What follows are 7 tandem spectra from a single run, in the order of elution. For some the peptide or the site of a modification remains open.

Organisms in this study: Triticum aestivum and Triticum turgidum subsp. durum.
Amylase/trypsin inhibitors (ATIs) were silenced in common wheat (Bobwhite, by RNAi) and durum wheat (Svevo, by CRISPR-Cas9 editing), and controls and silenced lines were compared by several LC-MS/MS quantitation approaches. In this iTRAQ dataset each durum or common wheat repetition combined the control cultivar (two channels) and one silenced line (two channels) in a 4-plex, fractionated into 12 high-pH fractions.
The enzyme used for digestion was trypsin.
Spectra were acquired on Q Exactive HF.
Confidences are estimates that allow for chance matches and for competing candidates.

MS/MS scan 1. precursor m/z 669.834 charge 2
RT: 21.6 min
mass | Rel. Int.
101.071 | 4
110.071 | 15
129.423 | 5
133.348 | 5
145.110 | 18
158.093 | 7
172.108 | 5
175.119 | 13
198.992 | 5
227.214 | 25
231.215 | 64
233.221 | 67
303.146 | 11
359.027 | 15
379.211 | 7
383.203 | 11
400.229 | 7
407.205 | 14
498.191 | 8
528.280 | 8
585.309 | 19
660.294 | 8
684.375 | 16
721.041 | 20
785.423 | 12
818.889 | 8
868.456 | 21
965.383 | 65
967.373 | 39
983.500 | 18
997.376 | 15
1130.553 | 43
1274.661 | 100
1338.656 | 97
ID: (+144.10)-FDM(+15.99)TVGGAPAGR
Confidence: 0.90
Also possible: none
Matched peaks:
* 145.110 = whole tag
* 158.093 = y1-NH3
* 175.119 = y1
* 379.211 = a2
* 383.203 = y4-NH3
* 400.229 = y4
* 407.205 = b2
* 528.280 = y6
* 585.309 = y7
* 684.375 = y8
* 785.423 = y9
* 868.456 = y10-CH4SO
* 1338.656 = prec

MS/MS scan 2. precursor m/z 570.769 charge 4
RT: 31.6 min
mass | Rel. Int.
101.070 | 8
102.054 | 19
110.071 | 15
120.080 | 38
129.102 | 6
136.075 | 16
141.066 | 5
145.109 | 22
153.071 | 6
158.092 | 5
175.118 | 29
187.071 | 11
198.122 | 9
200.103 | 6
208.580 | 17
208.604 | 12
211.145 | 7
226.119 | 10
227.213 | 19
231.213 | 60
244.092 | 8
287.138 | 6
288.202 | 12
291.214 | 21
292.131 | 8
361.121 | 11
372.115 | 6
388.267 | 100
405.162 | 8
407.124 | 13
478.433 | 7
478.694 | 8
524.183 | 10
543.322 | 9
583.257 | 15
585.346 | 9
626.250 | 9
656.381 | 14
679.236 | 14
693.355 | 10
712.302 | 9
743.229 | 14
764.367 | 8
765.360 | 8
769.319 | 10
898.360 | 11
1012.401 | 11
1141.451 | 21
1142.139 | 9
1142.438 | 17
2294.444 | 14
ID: (+144.10)-HADDEGEGGEIIFGGM(+15.99)DPK(+144.10) via the M+2 peak
Confidence: 0.99
Also possible: none
Matched peaks:
* 102.054 = imm(E)
* 110.071 = imm(H)
* 120.080 = imm(F)
* 145.109 = whole tag
* 244.092 = int GEG
* 291.214 = y1
* 292.131 = b4^2
* 388.267 = y2
* 583.257 = b4
* 712.302 = b5
* 764.367 = y6
* 769.319 = b6
* 898.360 = b7
* 1012.401 = b9
* 1141.451 = b10

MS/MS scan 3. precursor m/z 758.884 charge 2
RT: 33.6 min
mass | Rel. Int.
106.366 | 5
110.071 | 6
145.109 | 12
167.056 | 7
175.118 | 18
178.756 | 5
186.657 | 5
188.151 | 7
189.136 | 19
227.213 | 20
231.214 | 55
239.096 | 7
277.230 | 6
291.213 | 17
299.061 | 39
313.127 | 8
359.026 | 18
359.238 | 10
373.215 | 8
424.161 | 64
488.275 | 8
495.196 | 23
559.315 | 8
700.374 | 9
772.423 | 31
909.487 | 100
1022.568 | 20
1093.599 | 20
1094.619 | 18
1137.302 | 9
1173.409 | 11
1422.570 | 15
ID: (+144.10)-C(+45.99)Q(+0.98)AIHNVAEAIR via the M+1 peak
Confidence: 0.80
Also possible: (+144.10)-C(+45.99)QAIHNVAEAIR via the M+2 peak (prob. 0.10)
Deamidation and a 13C precursor both add about 1 Da.
Matched peaks under the best match:
* 110.071 = imm(H)
* 145.109 = whole tag
* 175.118 = y1
* 359.238 = y3
* 488.275 = y4
* 559.315 = y5
* 772.423 = y7
* 909.487 = y8
* 1022.568 = y9
* 1093.599 = y10

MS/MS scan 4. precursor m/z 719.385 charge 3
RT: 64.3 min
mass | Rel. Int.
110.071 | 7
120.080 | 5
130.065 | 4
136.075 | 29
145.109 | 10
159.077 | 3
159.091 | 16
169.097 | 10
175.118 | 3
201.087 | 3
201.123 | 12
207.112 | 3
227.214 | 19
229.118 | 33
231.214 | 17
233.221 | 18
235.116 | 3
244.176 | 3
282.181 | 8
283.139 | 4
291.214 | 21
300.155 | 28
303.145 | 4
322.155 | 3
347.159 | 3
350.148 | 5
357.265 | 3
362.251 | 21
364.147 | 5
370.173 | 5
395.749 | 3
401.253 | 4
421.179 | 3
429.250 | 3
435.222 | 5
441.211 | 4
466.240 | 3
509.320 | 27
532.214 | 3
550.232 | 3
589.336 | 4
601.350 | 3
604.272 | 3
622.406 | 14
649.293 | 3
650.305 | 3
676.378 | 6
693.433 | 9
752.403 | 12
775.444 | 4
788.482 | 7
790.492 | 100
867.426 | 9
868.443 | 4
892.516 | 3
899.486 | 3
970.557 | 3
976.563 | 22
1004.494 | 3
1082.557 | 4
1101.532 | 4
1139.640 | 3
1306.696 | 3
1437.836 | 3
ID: (+144.10)-VLYSSVVYPHN(+0.98)YGFIPR
Confidence: 0.85
Also possible: none
Matched peaks:
* 110.071 = imm(H)
* 120.080 = imm(F)
* 136.075 = imm(Y)
* 145.109 = whole tag
* 175.118 = y1
* 244.176 = b1
* 357.265 = b2
* 589.336 = y5
* 676.378 = b5-H2O
* 752.403 = y6
* 775.444 = b6-H2O
* 867.426 = y7
* 892.516 = b7
* 1004.494 = y8
* 1101.532 = y9

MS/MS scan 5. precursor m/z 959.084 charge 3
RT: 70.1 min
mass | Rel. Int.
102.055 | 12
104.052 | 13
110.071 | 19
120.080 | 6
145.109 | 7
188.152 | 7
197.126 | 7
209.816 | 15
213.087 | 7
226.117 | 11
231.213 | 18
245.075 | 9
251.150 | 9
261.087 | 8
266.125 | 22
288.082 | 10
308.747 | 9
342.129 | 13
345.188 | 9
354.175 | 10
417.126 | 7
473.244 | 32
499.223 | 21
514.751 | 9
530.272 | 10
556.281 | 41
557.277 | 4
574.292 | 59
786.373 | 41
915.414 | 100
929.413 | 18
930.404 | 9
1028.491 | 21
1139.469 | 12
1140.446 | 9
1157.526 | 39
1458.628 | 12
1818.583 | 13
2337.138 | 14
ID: (+144.10)-AEQTPDELEMEDGDEIDAMLHQTGG
Confidence: 0.90
Also possible: none
Matched peaks:
* 102.055 = imm(E)
* 104.052 = imm(M)
* 110.071 = imm(H)
* 145.109 = whole tag
* 188.152 = a1
* 213.087 = int PD
* 245.075 = int DE
* 251.150 = int LH
* 261.087 = int EM
* 266.125 = int HQ
* 288.082 = int DGD
* 342.129 = int PDE
* 345.188 = b2
* 417.126 = int EDGD
* 473.244 = b3
* 499.223 = y5
* 556.281 = b4-H2O
* 557.277 = b4-NH3
* 574.292 = b4
* 786.373 = b6
* 915.414 = b7
* 929.413 = y9
* 1028.491 = b8
* 1157.526 = b9
* 1458.628 = y14

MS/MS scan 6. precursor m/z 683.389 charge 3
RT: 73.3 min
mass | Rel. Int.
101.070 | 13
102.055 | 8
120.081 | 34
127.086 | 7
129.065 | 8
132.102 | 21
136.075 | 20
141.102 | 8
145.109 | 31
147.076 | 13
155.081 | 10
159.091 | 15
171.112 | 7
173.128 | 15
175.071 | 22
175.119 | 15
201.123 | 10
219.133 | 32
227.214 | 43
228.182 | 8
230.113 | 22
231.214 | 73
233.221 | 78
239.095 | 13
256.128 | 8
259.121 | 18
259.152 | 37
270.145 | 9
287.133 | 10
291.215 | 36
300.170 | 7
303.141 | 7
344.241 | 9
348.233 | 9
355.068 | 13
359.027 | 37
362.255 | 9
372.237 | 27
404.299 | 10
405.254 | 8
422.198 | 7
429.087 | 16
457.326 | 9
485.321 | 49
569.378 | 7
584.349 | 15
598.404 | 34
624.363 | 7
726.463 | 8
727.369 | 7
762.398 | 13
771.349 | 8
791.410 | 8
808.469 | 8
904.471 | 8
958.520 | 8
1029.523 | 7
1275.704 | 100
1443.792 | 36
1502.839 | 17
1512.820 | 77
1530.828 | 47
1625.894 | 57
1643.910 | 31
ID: (+144.10)-NILLQQC(+45.99)K(+144.10)PASLVSSL
Confidence: 0.99
Also possible: none
Matched peaks:
* 101.070 = imm(Q)
* 132.102 = y1
* 145.109 = whole tag
* 147.076 = int SS-CO
* 175.071 = int SS
* 201.123 = y2-H2O
* 219.133 = y2
* 256.128 = int PAS
* 259.152 = b1
* 344.241 = a2
* 372.237 = b2
* 422.198 = int C(+45.99)K(+144.10)
* 457.326 = a3
* 485.321 = b3
* 598.404 = b4
* 726.463 = b5
* 1275.704 = b8
* 1443.792 = b10
* 1502.839 = a11
* 1512.820 = b11-H2O
* 1530.828 = b11
* 1625.894 = b12-H2O
* 1643.910 = b12

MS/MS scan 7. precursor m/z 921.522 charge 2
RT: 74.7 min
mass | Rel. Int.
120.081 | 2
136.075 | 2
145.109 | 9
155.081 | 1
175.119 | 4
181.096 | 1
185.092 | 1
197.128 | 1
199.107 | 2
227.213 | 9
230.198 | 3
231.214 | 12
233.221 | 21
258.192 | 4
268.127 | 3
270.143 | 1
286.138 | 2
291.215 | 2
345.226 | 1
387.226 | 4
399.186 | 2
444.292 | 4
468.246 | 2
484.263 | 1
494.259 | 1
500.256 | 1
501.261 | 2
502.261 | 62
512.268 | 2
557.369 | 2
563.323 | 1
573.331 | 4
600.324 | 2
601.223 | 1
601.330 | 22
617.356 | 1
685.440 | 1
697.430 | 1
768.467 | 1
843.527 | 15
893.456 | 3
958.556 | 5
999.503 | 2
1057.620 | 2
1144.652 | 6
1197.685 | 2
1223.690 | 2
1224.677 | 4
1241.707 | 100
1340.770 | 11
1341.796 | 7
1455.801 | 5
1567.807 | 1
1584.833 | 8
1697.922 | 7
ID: (+144.10)-LEDVPSVDLITEVLR
Confidence: 0.99
Also possible: none
Matched peaks:
* 145.109 = whole tag
* 175.119 = y1
* 185.092 = int PS
* 197.128 = int VP
* 230.198 = a1
* 258.192 = b1
* 399.186 = int DVPS
* 502.261 = b3
* 512.268 = int PSVDL
* 573.331 = a4
* 601.330 = b4
* 617.356 = y5
* 843.527 = y7
* 958.556 = y8
* 999.503 = b8
* 1057.620 = y9
* 1144.652 = y10
* 1223.690 = y11-H2O
* 1224.677 = y11-NH3
* 1241.707 = y11
* 1340.770 = y12
* 1455.801 = y13
* 1567.807 = y14-NH3
* 1584.833 = y14